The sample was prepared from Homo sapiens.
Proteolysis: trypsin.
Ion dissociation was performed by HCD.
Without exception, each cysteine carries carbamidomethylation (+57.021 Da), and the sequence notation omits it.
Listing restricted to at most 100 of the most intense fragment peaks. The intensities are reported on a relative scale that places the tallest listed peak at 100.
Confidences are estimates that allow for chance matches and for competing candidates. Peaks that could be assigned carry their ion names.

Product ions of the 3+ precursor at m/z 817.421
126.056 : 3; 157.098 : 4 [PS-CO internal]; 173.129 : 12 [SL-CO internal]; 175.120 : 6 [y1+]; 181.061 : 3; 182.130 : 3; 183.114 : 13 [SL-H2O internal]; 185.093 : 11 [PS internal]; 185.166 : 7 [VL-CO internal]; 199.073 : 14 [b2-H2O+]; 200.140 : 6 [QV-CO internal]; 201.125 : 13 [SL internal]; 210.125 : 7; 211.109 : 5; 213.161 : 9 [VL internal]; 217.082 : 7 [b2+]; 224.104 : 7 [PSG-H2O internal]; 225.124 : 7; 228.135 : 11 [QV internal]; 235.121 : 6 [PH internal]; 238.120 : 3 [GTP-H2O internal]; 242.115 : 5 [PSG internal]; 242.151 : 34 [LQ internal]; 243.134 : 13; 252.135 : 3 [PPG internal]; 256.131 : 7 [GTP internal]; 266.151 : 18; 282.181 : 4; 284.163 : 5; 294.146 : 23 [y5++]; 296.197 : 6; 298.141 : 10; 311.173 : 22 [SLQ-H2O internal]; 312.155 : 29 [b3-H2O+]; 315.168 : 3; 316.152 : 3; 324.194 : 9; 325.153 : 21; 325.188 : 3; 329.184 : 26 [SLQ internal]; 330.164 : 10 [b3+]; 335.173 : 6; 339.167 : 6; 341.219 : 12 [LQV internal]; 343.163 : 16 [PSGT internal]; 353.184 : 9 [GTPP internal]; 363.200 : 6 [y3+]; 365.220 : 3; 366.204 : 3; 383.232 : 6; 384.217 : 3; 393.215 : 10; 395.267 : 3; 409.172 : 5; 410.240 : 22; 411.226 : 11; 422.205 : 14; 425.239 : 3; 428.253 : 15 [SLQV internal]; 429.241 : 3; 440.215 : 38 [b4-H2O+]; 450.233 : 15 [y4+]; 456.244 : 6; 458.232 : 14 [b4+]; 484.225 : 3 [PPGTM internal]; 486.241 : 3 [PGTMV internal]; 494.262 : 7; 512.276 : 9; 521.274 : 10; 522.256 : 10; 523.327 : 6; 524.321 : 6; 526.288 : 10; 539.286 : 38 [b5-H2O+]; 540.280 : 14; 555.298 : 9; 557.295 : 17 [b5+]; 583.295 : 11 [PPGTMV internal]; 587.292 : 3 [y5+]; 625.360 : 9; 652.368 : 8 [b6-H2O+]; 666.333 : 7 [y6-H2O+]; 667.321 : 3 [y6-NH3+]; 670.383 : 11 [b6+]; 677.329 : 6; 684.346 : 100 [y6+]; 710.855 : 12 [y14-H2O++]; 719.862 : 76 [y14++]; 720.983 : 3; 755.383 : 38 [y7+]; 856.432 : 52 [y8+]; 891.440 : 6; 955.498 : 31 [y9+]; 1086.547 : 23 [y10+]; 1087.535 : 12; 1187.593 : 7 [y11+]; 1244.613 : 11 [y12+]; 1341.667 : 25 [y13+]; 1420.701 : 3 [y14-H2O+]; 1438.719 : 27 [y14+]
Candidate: ESLQVLPSGTPPGTMVTAPHSSTR (99%)
Modified residues: none; Molecular formula: C104H172N30O36S; Calculated monoisotopic mass: 2449.2271 Da; Cleavages seen: 18 of 23; Species: Homo sapiens; Neutral mass: 2449.241 Da; Order not fixed by the main ion series: E1-S2, P7-T10, S22-T23